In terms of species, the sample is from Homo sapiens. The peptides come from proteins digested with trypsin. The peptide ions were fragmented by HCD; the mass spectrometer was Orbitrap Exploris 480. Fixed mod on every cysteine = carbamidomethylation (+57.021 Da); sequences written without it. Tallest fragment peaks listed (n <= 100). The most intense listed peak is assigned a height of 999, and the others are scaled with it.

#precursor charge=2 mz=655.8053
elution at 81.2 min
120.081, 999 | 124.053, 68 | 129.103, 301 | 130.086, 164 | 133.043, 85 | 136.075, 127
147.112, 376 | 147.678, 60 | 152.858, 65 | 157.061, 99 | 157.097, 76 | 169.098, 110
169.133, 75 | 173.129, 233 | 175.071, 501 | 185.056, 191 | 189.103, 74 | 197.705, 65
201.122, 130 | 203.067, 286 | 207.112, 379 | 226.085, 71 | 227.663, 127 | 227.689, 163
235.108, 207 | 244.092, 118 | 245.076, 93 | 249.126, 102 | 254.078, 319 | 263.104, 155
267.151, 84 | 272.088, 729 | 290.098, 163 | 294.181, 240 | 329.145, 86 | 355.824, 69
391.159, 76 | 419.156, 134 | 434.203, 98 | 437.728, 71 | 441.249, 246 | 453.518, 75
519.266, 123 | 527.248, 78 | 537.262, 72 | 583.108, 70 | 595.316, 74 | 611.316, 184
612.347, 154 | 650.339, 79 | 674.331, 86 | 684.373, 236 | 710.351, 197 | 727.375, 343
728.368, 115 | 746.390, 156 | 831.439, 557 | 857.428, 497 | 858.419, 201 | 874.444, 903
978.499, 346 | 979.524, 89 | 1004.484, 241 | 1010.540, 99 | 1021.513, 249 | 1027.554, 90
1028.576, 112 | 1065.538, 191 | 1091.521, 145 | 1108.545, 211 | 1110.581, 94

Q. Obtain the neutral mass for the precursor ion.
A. Take the m/z, subtract 1.00728, multiply what remains by 2, and you get 1309.596 Da.

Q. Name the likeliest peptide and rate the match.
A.
#1 DSSFFDK[Carbamyl]FFK (90%)

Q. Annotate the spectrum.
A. 120.081 immonium F, 874.444 y6+, 272.088 b3-H2O+, 175.071 a2+, 207.112 SF-CO internal, 147.112 y1+, 727.375 y5+, 129.103 y1-H2O+, 203.067 b2+, 1021.513 y7+, 441.249 y3+, 1004.484 y7-NH3+, 294.181 y2+, 1108.545 y8+, 235.108 SF internal, 710.351 y5-NH3+, 185.056 b2-H2O+, 130.086 y1-NH3+, 290.098 b3+, 263.104 FD internal, 612.347 y4+, 1091.521 y8-NH3+, 419.156 b4-H2O+, 434.203 FDK[Carbamyl] internal, 437.728 y6++